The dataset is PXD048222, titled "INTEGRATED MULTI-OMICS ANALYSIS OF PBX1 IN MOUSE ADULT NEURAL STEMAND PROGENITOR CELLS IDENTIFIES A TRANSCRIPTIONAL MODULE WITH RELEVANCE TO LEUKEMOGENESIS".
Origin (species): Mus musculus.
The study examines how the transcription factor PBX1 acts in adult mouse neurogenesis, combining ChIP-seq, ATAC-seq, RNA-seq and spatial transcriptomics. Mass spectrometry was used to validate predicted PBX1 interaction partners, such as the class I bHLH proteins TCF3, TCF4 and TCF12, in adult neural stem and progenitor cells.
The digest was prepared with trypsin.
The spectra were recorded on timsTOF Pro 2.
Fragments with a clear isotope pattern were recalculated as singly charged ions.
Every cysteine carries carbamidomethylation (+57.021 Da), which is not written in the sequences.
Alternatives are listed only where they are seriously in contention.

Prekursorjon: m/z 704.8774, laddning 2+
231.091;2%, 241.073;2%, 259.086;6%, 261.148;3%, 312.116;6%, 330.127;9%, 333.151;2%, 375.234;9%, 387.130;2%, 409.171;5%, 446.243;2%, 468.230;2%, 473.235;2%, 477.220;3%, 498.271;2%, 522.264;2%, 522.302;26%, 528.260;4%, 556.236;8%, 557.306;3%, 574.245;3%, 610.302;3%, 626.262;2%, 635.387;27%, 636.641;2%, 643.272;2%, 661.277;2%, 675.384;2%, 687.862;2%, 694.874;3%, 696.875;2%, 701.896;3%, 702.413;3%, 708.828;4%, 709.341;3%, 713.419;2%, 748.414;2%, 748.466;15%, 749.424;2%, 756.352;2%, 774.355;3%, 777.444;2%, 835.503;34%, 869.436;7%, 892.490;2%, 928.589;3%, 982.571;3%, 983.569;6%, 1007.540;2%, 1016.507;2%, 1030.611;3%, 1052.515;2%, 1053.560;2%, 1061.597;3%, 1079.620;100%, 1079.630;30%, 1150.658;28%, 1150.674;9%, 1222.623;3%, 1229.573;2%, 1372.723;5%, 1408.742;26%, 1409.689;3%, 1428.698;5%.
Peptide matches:
- EEAPFSLLFLSR (prob. 0.99)
Formula: C66H101N15O19 | Share of listed intensity explained: 68% | Backbone bonds with an ion: 8 of 11 | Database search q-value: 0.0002 | Protein match: Sal-like protein 3 (Sall3, Q62255) | Protein positions: 978-989 | Species: Mus musculus
Identified fragments: 312.116 [b3-H2O+], 330.127 [b3+], 375.234 [y3+], 409.171 [b4-H2O+], 522.302 [y4+], 556.236 [b5-H2O+], 574.245 [b5+], 635.387 [y5+], 643.272 [b6-H2O+], 661.277 [b6+], 748.466 [y6+], 756.352 [b7-H2O+], 774.355 [b7+], 835.503 [y7+], 869.436 [b8-H2O+], 982.571 [y8+], 1016.507 [b9-H2O+], 1061.597 [y9-H2O+], 1079.620 [y9+], 1150.658 [y10+], 1408.742 [precursor+]